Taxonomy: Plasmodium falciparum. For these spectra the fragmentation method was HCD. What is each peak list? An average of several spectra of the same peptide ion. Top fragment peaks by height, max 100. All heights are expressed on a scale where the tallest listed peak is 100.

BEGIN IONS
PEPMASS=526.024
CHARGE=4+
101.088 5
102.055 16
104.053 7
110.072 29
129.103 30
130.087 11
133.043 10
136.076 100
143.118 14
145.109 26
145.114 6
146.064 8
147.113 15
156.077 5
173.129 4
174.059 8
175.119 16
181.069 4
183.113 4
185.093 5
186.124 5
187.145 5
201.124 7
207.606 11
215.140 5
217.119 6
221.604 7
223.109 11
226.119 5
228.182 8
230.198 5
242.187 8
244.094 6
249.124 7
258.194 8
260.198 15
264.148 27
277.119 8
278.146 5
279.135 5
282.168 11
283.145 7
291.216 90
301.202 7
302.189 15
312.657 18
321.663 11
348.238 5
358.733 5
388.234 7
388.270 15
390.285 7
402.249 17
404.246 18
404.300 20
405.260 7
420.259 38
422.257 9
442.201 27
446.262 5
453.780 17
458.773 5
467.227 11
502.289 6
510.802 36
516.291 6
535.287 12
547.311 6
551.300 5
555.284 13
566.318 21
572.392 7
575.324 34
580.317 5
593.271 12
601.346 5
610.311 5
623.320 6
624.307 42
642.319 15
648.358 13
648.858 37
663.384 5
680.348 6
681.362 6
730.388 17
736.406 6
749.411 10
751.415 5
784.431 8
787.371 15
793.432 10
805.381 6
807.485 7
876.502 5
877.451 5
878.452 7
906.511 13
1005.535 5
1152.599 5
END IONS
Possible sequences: {"[+144.1021]-HC[+57.0215]LSYFENVK[+144.1021]DEK[+144.1021]": 0.99}
Mods: an iTRAQ 4-plex tag on the N-terminus, carbamidomethylation on C2, an iTRAQ 4-plex tag on K10 and an iTRAQ 4-plex tag on K13 | Chemical formula: C85[13C]9H145N22[15N]3O27S | Calculated mass: 2100.0675 Da | Share of listed intensity explained: 58% | Bond coverage: 12 of 12 | Residues whose order the peaks leave open: none
Marked peaks: 136.076 = Imm-Y, 291.216 = y1+, 624.307 = b4-H2O+, 420.259 = y2+, 648.858 = y8++, 510.802 = y6++, 575.324 = y7++, 110.072 = Imm-H, 442.201 = b2+, 145.109 = tag ion, 566.318 = y7-H2O++, 312.657 = b4-H2O++, 404.246 = y4++, 730.388 = y9++, 402.249 = y2-H2O+, 453.780 = y5++, 102.055 = Imm-E, 642.319 = b4+, 787.371 = b5-H2O+, 555.284 = b3+, 535.287 = y3+, 282.168 = b1+, 321.663 = b4++, 133.043 = Imm-C(cam), 277.119 = FE internal, 201.124 = LS internal, 807.485 = y4+, 221.604 = b2++, 249.124 = FE-CO internal, 388.234 = K[+144.1021]D internal, 244.094 = EN internal, 805.381 = b5+, 502.289 = y6-NH3++, 278.146 = b3++, 601.346 = NVK[+144.1021]D internal, 173.129 = LS-CO internal, 183.113 = LS-H2O internal